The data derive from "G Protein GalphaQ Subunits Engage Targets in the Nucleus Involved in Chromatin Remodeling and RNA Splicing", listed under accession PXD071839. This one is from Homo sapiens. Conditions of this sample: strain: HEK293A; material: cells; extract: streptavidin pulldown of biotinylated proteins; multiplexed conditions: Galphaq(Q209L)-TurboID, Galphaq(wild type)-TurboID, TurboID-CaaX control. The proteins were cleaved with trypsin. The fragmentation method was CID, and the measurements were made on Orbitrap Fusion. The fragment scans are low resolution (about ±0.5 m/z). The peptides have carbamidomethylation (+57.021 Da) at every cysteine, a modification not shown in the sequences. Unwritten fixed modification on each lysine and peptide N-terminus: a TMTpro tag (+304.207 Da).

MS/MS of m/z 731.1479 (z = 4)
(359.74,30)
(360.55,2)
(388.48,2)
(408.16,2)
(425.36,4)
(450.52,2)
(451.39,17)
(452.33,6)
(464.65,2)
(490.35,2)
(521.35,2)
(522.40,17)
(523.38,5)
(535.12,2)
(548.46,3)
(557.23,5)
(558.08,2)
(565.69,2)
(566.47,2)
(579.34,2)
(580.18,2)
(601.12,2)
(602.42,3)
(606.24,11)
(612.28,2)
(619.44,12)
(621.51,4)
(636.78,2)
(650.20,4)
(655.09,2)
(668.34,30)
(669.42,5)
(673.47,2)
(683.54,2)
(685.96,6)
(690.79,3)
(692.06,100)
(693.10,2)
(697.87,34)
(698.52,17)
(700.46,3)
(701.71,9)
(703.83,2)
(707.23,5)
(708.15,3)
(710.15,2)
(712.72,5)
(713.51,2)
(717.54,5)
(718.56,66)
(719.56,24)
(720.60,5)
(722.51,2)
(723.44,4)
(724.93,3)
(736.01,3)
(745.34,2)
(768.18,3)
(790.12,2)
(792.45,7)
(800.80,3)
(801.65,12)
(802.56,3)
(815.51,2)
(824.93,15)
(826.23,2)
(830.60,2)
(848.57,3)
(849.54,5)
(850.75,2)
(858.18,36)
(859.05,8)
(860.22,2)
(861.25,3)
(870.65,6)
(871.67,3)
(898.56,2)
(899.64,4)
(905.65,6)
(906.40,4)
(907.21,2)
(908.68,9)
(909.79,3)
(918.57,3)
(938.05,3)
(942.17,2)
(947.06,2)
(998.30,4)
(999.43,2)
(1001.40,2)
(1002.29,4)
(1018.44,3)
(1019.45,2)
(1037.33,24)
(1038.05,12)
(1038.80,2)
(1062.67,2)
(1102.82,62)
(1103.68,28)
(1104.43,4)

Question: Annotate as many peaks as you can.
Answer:
359.74 y4++
451.39 y1
452.33 y1 isotope
522.40 y2
523.38 y2 isotope
621.51 y3
701.71 b10++
718.56 y4
719.56 y4 isotope
801.65 b12++
849.54 y5
858.18 b13++
908.68 b14++
1037.33 b17++
1102.82 b18++

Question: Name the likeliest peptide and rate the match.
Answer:
- VIEGHSMVDESLITGEAMPVAK (confidence 99%)

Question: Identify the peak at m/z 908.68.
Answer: The identity of the m/z 908.68 peak is b14++: the first 14 residues (VIEGHSMVDESLIT), charge 2+.

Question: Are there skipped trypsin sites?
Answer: None.

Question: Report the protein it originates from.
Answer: Copper-transporting ATPase 1 (ATP7A, Q04656), residues 862 to 883.